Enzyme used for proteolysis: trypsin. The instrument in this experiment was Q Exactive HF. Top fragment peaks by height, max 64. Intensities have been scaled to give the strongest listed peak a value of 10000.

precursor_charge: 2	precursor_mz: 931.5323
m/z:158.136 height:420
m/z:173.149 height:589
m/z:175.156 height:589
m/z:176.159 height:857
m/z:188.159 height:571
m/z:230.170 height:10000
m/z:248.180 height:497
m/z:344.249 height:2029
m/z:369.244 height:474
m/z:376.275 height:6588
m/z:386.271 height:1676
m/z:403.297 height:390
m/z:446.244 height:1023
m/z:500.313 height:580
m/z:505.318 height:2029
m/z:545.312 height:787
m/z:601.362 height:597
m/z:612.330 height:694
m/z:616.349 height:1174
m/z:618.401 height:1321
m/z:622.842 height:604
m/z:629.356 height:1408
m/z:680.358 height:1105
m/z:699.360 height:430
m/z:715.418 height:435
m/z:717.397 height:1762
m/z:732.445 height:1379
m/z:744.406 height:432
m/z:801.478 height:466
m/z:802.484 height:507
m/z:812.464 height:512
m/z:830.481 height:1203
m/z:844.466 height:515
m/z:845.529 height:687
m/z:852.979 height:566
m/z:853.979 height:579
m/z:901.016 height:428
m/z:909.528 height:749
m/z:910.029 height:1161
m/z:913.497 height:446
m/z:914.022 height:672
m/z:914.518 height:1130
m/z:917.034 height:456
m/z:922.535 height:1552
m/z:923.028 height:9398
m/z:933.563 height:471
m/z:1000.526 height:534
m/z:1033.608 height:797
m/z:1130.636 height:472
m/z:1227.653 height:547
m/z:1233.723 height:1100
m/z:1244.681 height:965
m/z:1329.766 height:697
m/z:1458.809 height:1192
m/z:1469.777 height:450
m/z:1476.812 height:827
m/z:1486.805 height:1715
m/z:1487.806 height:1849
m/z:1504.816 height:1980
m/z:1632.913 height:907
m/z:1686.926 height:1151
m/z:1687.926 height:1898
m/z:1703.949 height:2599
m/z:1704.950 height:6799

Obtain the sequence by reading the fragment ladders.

Neutral mass 1861.050 Da (precursor m/z 931.5323, 2+).

y series | from C-terminus | start H2O + H+ (19.018):
y1 376.275: +357.257 = K(+229.16)
y2 505.318: +129.043 = E
y3 618.401: +113.083 = L/I
y4 732.445: +114.044 = N
y5 845.529: +113.084 = L/I
y7 1033.608: +188.079 = possibly G + M, or S + T
y9 1233.723: +200.115 = possibly L/I + S, or T + V
y11 1476.812: +243.089 = possibly D + Q, or E + N, or G + W
How far from the last y ion to MH+? 385.25 = R with the terminal +229.16

b ions read from the N-terminal end; the starting point is a proton (1.007):
b1 386.271: +385.264 = R with the terminal +229.16
b2 500.313: +114.042 = N
b3 629.356: +129.043 = E
b 1130.636: +501.280 = a gap, not read here
b 1244.681: +114.045 = N
b 1486.805: +242.124 = possibly E + L/I
From the last b ion to the whole peptide (MH+, less water): 357.24 = K(+229.16)

Combined: (+229.16)-RNE<gap 200.115><gap 188.079>LNLEK(+229.16). These steps give only the mass of each gap. L = Leu or Ile.

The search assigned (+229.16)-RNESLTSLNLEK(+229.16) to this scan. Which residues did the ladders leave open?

200.115 = SL (calculated 200.116)
188.079 = TS (calculated 188.080)
Calculated mass 1861.067 Da; observed 1861.050 Da.

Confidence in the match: high
Ions assigned: {"tag ion": 230.17, "y1": 376.28, "b1": 386.27, "b2": 500.31, "y2": 505.32, "a3": 601.36, "b3-NH3": 612.33, "y3": 618.40, "b9^2+": 622.84, "b3": 629.36, "b4-NH3": 699.36, "y4-NH3": 715.42, "y4": 732.45, "y5": 845.53, "b6-NH3": 913.50, "p-H2O^2+": 922.54, "p-NH3^2+": 923.03, "b7-NH3": 1000.53, "y7": 1033.61, "b8": 1130.64, "b9-NH3": 1227.65, "y9": 1233.72, "b9": 1244.68, "y11-H2O": 1458.81, "b11-NH3": 1469.78, "y11": 1476.81, "b11": 1486.81, "b11 isotope": 1487.81}